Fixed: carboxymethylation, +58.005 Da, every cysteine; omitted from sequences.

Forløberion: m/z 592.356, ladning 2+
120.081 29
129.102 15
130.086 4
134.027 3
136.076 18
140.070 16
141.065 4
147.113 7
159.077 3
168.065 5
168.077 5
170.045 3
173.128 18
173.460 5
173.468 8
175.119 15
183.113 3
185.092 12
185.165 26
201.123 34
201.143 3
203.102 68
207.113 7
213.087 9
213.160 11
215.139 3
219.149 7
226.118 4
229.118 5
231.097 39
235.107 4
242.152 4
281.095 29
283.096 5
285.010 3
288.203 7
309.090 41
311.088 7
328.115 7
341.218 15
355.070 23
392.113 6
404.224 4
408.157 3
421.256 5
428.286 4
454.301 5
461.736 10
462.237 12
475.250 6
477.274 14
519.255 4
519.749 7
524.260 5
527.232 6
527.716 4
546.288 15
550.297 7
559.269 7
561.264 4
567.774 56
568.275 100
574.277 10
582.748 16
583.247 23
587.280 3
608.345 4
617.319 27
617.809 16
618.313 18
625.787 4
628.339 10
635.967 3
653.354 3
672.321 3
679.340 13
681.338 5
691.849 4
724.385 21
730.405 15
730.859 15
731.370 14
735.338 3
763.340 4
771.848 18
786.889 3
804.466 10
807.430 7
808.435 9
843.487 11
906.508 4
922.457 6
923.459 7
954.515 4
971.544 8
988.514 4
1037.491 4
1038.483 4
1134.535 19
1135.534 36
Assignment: LVQLLAAAQEK (90%)
Molecular formula: C53H94N14O16
Monoisotopic mass: 1182.6972 Da
Matched intensity: 15%
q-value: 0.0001
Neutral mass: 1182.697 Da
Residues the ladder does not order: L1-V2, A8-E10
Assigned peaks:
129.102 → y1-H2O
130.086 → y1-NH3
147.113 → y1
185.165 → a2
213.160 → b2
341.218 → b3
454.301 → b4
475.250 → y4
477.274 → y9-H2O(2+)
546.288 → y5
617.319 → y6
730.405 → y7
843.487 → y8
954.515 → y9-NH3
971.544 → y9
Apparently also in the isolation window: TECFVPDDKEEFVR, charge 3, m/z 591.27; its peaks: y1 175.119, b2 231.097, b3 392.113, y3 421.256, y4 550.297, y5 679.340, y6 807.430, y7 922.457, y8 1037.491, y9 1134.535

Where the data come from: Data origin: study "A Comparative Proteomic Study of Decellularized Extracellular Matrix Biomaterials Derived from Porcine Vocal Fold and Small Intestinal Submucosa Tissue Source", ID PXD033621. The sample derives from Sus scrofa. Digestion of the proteins employed trypsin. Instrument used: Orbitrap Fusion.